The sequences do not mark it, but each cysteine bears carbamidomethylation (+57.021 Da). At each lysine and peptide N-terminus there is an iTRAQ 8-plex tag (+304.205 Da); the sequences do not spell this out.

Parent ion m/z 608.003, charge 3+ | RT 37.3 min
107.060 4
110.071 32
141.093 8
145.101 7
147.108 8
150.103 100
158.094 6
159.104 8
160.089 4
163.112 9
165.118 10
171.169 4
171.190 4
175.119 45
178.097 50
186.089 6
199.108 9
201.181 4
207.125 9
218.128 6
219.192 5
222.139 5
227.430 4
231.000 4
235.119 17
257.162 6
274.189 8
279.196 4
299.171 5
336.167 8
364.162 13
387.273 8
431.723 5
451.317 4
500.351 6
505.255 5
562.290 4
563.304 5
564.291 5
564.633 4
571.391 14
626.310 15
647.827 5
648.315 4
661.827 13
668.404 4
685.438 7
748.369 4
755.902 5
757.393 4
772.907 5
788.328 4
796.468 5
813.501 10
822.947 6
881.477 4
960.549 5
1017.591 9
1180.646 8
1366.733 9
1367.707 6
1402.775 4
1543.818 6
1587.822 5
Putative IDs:
1. HGE(me)YGFQNALIVR 90%
Modified residues: methylation on E3 | Elemental formula: C76[13C]7H128N23[15N]O22 | Bond coverage: 10 of 12 | Precursor neutral mass: 1820.987 Da | Order taken from the database: H1-E3
Annotated peaks: 110.07: imm. H; 158.09: y1-17; 175.12: y1; 257.16: y2-17; 274.19: y2; 299.17: int NAL; 387.27: y3; 431.72: b5^2; 500.35: y4; 505.26: b6^2; 571.39: y5; 626.31: b8^2; 661.83: b9^2; 668.40: y6-17; 685.44: y6; 796.47: y7-17; 813.50: y7; 960.55: y8; 1017.59: y9; 1180.65: y10

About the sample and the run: Taxonomy: Capra hircus. Protease for the digest: trypsin. Instrument for these spectra: Q Exactive HF.